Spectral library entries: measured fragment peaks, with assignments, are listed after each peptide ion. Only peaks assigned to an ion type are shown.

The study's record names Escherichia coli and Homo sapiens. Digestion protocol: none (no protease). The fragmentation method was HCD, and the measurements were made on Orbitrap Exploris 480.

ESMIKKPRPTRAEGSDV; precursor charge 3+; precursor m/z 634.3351
118.086 3 "y1+"
189.087 8 "a2+"
199.071 9 "b2-H2O+"
217.082 10 "b2+"
242.186 3 "int IK"
302.136 5 "y3-H2O+"
330.112 12 "b3-H2O+"
348.122 7 "b3+"
518.632 2 "y14+++"
562.309 11 "y15+++"
589.306 14 "b5+"
591.322 14 "y16+++"
592.804 17 "y11++"
628.332 100 "precursor-H2O+++"
648.339 2 "y12-NH3++"
656.852 28 "y12++"
712.390 4 "y13-NH3++"
720.900 63 "y13++"
768.935 3 "y14-NH3++"
777.441 39 "y14++"
842.961 23 "y15++"
883.455 3 "b16-H2O++"
883.952 4 "b16-NH3++"
886.475 10 "y16++"
892.455 2 "b16++"
931.449 5 "y9+"
1167.569 2 "y11-NH3+"
Probability correct: 99%

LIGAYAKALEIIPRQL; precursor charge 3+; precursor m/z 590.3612
136.076 17 "imm. Y"
171.114 2 "int IG"
199.181 100 "a2+"
200.139 12 "int AK"
207.112 2 "int AY-CO"
227.176 19 "b2+"
235.108 3 "int AY"
242.150 3 "y2-H2O+"
243.135 3 "y2-NH3+"
254.162 4 "int PR"
257.160 2 "y4++"
284.196 6 "b3+"
292.129 24 "int GAY"
363.164 14 "int GAYA"
416.263 2 "y3+"
434.241 2 "int AYAK"
442.268 2 "b9-H2O++"
496.289 7 "y4-NH3+"
513.314 78 "y4+"
609.369 2 "y5-NH3+"
626.398 34 "y5+"
707.926 6 "y12++"
739.482 28 "y6+"
743.439 3 "y13++"
771.954 40 "y14++"
788.467 5 "b8+"
828.493 7 "y15++"
850.515 2 "y7-H2O+"
868.525 32 "y7+"
981.609 42 "y8+"
1030.591 16 "b10+"
1052.647 61 "y9+"
1143.673 5 "b11+"
1180.738 15 "y10+"
1251.773 7 "y11+"
Probability correct: 99%

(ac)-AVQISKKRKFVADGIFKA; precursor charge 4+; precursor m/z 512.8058
114.055 24 "b1+"
120.081 100 "imm. F"
200.140 12 "y2-H2O+"
201.124 19 "y2-NH3+"
213.123 16 "b2+"
218.150 33 "y2+"
365.219 31 "y3+"
535.328 19 "y5+"
570.015 19 "y15+++"
612.706 16 "y16+++"
645.723 16 "y17+++"
646.056 23 "y17+++ iso1"
650.347 19 "y6+"
651.373 11 "b6-H2O+"
690.406 12 "y12++"
785.965 32 "b14++"
786.468 35 "b14++ iso1"
842.492 18 "b15++"
854.523 12 "y15++"
Probability correct: 99%

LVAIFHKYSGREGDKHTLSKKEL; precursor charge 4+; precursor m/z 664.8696
110.071 23 "imm. H"
120.081 9 "imm. F"
157.134 11 "int AI-CO"
185.130 7 "int AI"
185.165 100 "a2+"
213.160 48 "b2+"
243.134 14 "y2-H2O+"
284.197 35 "b3+"
285.134 9 "int FH"
389.241 11 "y3+"
469.270 9 "y8-H2O++"
478.283 15 "y8++"
542.331 20 "y9++"
604.371 9 "y5+"
611.832 16 "y21++++"
612.083 24 "y21++++ iso1"
612.336 20 "y21++++ iso2"
636.602 11 "y22++++"
636.849 15 "y22++++ iso1"
647.336 14 "b17+++"
659.352 7 "y17+++"
660.370 18 "precursor-H2O++++"
660.617 23 "precursor-NH3++++"
705.044 22 "y18+++"
717.459 9 "y6+"
754.066 34 "y19+++"
787.409 27 "b14++"
791.766 11 "y20+++"
799.442 7 "y14++"
815.445 75 "y21+++"
818.502 14 "y7+"
842.461 6 "b22+++"
848.466 18 "y22+++"
851.458 14 "b15++"
924.484 14 "y16++"
988.530 15 "y17++"
1057.070 8 "y18++"
Probability correct: 99%

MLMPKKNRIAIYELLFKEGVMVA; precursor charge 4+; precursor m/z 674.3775
120.081 100 "imm. F"
136.076 55 "imm. Y"
171.113 13 "y2-H2O+"
189.124 54 "y2+"
217.137 51 "a2+"
226.156 15 "int PK"
245.132 60 "b2+"
286.140 22 "int EGV"
414.236 25 "int KEGV"
648.885 14 "b11++"
729.421 19 "b6+"
740.422 14 "b18+++"
741.422 14 "y19+++"
759.425 20 "b19+++"
792.454 25 "b20+++"
794.940 54 "b13++"
851.483 91 "b14++"
880.464 14 "y8+"
908.024 89 "b15++"
981.556 79 "b16++"
Probability correct: 99%